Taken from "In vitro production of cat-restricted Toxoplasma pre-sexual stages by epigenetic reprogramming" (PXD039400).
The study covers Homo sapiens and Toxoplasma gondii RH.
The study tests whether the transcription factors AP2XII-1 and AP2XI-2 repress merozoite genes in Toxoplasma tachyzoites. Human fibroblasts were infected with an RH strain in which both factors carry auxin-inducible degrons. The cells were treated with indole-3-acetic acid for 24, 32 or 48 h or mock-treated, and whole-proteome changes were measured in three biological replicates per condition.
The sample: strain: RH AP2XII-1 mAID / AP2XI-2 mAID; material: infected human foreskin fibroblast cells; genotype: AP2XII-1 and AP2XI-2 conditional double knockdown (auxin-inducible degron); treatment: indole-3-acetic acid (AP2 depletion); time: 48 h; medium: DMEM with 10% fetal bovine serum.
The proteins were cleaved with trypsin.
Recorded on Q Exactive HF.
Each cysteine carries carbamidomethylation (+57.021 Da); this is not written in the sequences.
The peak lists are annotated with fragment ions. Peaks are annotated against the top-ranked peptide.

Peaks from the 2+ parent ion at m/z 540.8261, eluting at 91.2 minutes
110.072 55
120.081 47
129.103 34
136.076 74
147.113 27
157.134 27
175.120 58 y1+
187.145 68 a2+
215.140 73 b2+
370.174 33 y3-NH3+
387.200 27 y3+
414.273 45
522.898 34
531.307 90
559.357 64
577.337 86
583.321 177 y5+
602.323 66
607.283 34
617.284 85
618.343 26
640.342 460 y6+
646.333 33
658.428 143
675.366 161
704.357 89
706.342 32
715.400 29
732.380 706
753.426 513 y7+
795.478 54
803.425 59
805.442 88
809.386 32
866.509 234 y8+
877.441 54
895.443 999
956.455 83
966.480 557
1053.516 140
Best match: TLIIGPVPDR [99%]
Modified residues: none | Molecular formula: C49H85N13O14 | Calculated monoisotopic mass: 1079.6339 Da | Error: +3.5 ppm | Explained intensity: 29% | Cleavages seen: 6 of 9 | From protein: Protein FAM98A (BN1205_014670, A0A125YK93) | Residues: 312-321